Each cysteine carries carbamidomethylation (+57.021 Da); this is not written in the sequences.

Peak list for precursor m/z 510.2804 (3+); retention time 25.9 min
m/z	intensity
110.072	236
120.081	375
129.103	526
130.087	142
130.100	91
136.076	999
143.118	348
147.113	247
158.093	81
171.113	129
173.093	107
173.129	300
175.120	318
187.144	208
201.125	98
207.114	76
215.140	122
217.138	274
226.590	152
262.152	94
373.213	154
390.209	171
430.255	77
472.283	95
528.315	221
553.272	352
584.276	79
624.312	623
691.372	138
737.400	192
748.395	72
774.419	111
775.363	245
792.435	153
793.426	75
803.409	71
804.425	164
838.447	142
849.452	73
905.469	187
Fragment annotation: y1 +R 175.120, y2 +S 262.152, y3 +Q 390.209, y4 +Y 553.272, y5 +A 624.312, y6 +L 737.400, y7 +T 838.447, b5 528.315, b6 +Y 691.372, b7 +T 792.435, y1-NH3 158.093, b7-H2O 774.419, internal IT-CO 187.144, internal IT 215.140, Y immonium 136.076
Possible identities: {"KITNAYTLAYQSR": "99%"}
PTMs: none
Molecular formula: C68H109N19O21
Neutral mass: 1527.819 Da
Residues the ladder does not order: K1-A5

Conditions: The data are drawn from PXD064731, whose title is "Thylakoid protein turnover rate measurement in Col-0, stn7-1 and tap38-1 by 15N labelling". The sample was prepared from Arabidopsis thaliana. The sample: strain: Col-0; genotype: wild type; treatment: 15N metabolic labelling. Proteins were proteolysed with trypsin. Which instrument and fragmentation? Orbitrap Exploris 240 and HCD.